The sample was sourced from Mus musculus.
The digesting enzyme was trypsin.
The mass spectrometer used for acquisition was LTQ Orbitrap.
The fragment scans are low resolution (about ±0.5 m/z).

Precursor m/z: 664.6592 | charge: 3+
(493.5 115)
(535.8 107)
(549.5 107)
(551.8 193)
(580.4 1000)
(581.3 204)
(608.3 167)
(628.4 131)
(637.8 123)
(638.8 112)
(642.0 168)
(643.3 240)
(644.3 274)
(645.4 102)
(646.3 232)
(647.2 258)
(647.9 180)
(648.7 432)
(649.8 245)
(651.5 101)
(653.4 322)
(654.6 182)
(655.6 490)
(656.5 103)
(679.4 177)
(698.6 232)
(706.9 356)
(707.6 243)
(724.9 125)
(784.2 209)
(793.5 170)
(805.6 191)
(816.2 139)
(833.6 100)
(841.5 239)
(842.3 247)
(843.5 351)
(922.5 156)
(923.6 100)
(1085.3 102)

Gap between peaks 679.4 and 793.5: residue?
Gap: 114.1 | Match: asparagine (N) | Residue mass: 114.0

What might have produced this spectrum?
M[+15.9949]YDAAKLLYNNVSNFGR
Match confidence: 0.99
Lower-ranked matches: -

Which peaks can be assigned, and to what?
493.5 (y4 or y13-H2O(3+)) | 535.8 (y9(2+)) | 580.4 (y5) | 581.3 (y5 iso1) | 648.7 (y11(2+) or b11-H2O(2+)) | 679.4 (y6) | 706.9 (b12(2+)) | 784.2 (y14(2+)) | 793.5 (y7) | 841.5 (y15(2+)) | 922.5 (b8) | 923.6 (b8 iso1)

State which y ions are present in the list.
y5, y6, y7, y9, y14 and y15.

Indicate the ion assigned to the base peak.
m/z 580.4 represents y5, namely the last 5 residues (SNFGR), charge 1+.

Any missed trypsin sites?
The count is 1, after K6.